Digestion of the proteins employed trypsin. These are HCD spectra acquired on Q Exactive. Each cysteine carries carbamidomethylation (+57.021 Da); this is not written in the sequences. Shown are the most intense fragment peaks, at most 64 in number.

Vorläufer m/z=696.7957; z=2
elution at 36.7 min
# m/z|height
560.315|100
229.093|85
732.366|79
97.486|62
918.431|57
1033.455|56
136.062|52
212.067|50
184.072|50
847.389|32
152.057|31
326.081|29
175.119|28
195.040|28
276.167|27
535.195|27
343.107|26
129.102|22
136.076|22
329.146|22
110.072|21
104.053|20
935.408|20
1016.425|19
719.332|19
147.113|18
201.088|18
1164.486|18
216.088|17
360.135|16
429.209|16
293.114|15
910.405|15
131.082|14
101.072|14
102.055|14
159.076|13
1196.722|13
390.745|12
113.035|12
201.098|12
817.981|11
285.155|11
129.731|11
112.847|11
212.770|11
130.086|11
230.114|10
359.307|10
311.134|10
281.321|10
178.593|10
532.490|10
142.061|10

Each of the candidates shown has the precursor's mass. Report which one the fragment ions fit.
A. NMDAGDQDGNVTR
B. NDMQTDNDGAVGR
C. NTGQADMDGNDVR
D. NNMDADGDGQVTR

D (NNMDADGDGQVTR). The counts of b and y ions that match are 2 for A, 1 for B, 1 for C and 10 for D.

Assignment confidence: firm
Fragment annotation: {"y5": 560.32, "b2": 229.09, "y7": 732.37, "y9": 918.43, "y10": 1033.46, "b2-NH3": 212.07, "y8": 847.39, "y1": 175.12, "y2": 276.17, "b3-NH3": 343.11, "imm(M)": 104.05, "y10-NH3": 1016.43, "y11": 1164.49, "b3": 360.14, "imm(Q)": 101.07, "a2": 201.10, "internal GQV": 285.16}